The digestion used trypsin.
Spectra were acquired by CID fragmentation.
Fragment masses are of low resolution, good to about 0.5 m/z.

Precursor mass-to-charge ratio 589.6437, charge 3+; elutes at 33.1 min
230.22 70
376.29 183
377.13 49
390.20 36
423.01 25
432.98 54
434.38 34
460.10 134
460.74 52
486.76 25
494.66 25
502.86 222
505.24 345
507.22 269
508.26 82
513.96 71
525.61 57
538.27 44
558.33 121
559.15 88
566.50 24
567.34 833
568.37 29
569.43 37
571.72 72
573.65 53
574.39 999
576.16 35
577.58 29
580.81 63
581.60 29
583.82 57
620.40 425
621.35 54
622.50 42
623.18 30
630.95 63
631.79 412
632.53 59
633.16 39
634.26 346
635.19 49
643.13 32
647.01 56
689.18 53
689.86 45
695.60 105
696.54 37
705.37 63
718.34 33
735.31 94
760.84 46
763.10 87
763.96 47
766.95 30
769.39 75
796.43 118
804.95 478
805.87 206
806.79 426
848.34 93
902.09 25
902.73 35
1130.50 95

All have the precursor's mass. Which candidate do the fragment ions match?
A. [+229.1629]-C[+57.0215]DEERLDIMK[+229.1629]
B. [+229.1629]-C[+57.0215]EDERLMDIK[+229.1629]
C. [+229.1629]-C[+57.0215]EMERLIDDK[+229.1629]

Option: A; peptide: [+229.1629]-C[+57.0215]DEERLDIMK[+229.1629]. Matches (b and y ions) = 17 for A, 11 for B and 7 for C.

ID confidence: very strong
Explained peaks: 376.29 = y(1), 377.13 = y(1) isotope, 390.20 = b(1), 460.10 = b(5)++ or y(9)+++, 502.86 = y(6)++, 505.24 = b(2), 507.22 = y(2), 508.26 = y(2) isotope, 558.33 = y(7)-H2O++, 567.34 = y(7)++, 574.39 = b(7)++, 620.40 = y(3), 621.35 = y(3) isotope, 630.95 = b(8)++, 631.79 = y(8)++, 634.26 = b(3), 635.19 = b(3) isotope, 718.34 = y(4)-NH3, 735.31 = y(4), 763.10 = b(4), 763.96 = b(4) isotope, 848.34 = y(5), 1130.50 = b(7)-NH3